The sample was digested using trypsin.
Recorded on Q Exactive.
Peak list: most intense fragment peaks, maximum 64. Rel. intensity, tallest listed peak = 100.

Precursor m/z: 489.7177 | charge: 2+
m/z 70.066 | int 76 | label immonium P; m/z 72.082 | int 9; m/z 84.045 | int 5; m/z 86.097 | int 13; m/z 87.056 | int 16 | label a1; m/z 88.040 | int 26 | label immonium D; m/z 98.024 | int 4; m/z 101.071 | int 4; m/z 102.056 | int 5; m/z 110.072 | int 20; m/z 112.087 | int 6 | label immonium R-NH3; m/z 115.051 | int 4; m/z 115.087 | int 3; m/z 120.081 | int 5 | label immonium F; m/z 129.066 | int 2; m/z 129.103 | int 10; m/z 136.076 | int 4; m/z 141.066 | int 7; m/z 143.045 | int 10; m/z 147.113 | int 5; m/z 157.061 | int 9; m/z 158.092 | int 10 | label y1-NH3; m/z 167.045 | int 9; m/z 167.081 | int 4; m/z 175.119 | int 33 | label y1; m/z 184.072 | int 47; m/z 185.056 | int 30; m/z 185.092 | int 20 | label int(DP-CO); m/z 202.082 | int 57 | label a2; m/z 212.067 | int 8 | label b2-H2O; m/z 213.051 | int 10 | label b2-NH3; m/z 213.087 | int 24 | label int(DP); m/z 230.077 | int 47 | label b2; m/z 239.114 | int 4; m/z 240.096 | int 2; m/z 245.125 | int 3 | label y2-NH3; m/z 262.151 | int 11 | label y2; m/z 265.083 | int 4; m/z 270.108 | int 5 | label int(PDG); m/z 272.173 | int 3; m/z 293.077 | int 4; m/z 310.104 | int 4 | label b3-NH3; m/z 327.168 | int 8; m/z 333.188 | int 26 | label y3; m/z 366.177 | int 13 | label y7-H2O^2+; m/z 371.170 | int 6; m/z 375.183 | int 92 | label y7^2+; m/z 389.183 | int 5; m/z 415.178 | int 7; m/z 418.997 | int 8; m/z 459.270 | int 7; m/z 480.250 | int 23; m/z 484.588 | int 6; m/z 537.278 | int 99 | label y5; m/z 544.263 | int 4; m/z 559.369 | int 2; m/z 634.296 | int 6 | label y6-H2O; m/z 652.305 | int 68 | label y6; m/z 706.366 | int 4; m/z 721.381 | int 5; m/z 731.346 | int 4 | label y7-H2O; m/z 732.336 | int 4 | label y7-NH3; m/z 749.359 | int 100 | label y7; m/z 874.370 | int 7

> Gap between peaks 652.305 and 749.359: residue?
A gap of 97.054 fits proline (P), residue mass 97.053.

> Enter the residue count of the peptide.
Residue count: 9.

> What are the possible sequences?
NDPDGFASR (99%)

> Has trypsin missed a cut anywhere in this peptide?
There are none.

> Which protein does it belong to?
Branched-chain amino acid transport system substrate-binding protein (FRAAL3391, Q0RKC3), residues 318 to 326.

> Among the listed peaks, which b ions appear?
b2.

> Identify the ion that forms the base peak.
The peak at m/z 749.359 belongs to y7, i.e. the last 7 residues (PDGFASR), charge 1+.